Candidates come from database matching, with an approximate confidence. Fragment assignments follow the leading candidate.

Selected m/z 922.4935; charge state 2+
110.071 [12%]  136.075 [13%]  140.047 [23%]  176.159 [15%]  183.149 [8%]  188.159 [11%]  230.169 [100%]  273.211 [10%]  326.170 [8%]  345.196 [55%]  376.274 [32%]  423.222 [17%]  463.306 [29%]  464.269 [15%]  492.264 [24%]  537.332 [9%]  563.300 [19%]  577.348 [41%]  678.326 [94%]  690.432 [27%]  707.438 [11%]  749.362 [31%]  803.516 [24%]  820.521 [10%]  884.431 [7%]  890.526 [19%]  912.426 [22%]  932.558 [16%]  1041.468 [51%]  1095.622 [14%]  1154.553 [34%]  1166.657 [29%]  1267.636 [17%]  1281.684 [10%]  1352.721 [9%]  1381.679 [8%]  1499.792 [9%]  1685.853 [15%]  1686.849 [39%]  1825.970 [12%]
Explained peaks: y1 376.274, y2 463.306, y3 577.348, y4 690.432, y5 803.516, y6 932.558, y7 1095.622, y8 1166.657, y9 1281.684, y10 1352.721, y11 1499.792, b1 345.196, b2 492.264, b3 563.300, b4 678.326, b5 749.362, b6 912.426, b7 1041.468, b8 1154.553, b9 1267.636, b10 1381.679, a2 464.269, a6 884.431, imm Y 136.075, tag ion 230.169
Likeliest peptide: [+229.1629]-DFADAYELLNSK[+229.1629]
Estimated probability: 0.99
Alternatives: n/a
Modifications: a TMT 6/10/11-plex tag on the N-terminus and a TMT 6/10/11-plex tag on K12; Molecular formula: C78[13C]8H132N16[15N]2O26; Theoretical neutral mass: 1842.9769 Da; Explained intensity: 77%; Bond coverage: 11 of 11; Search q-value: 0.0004; Measured neutral mass: 1842.972 Da

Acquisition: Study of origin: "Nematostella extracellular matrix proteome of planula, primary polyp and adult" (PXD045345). The sample was sourced from Nematostella vectensis. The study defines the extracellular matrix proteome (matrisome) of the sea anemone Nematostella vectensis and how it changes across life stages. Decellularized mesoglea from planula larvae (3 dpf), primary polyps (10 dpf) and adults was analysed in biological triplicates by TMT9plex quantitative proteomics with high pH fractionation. Sample conditions: material: decellularized mesoglea (extracellular matrix). Proteins were digested with trypsin. The spectra were recorded on Q Exactive.